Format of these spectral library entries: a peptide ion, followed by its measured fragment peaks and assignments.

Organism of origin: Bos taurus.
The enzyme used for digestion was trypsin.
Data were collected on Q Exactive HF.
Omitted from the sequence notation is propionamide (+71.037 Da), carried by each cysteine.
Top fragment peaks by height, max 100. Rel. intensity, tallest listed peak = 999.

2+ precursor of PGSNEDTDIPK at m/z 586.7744
81.989 50
84.081 324 imm(K-NH3)
85.706 58
86.097 307 imm(L/I)
94.303 50
129.103 360 y1-H2O
136.076 250
147.113 187 y1
155.081 160 b2
175.119 130
212.968 163
226.155 156 y2-H2O
230.149 103
235.144 58
242.151 68
244.165 999 y2
244.248 54
290.275 59
337.817 68
356.154 56 b4
357.176 83
357.250 73 y3
391.193 65
397.557 65
455.515 57
471.285 54
495.255 72
513.269 62
551.281 62
568.302 67
600.222 118 b6
641.533 60
816.302 270 b8
876.408 120
929.380 66 b9
940.913 98
1075.481 61 y10
Certainty: near certain, 99%